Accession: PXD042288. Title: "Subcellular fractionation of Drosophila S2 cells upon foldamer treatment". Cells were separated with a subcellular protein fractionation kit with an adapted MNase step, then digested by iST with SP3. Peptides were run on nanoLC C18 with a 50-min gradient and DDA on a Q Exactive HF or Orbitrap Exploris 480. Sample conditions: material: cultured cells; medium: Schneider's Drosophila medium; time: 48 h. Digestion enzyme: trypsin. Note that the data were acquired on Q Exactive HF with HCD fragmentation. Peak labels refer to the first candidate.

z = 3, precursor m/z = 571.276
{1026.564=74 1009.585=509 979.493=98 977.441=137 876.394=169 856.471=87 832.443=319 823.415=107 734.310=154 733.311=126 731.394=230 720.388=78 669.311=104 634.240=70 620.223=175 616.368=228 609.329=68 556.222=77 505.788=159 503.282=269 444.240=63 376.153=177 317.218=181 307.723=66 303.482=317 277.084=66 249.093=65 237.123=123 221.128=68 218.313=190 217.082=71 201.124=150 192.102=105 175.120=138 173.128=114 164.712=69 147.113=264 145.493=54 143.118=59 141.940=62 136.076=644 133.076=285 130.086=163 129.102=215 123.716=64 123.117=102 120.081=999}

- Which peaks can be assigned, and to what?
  {"F immonium": 120.081, "y1-18": 129.102, "y1-17": 130.086, "y1": 147.113, "internal TD": 217.082, "a2": 249.093, "b2": 277.084, "y3": 317.218, "b3": 376.153, "y5": 503.282, "b5-64": 556.222, "y6": 616.368, "b5": 620.223, "b6-64": 669.311, "y7": 731.394, "b6": 733.311, "y8": 832.443}

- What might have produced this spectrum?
  M(+15.99)EVEDLFTDLADGIK
Confidence: firm, 99%
Other contenders: none close

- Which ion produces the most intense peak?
  Peak at m/z 120.081, assigned F immonium: the immonium ion of phenylalanine.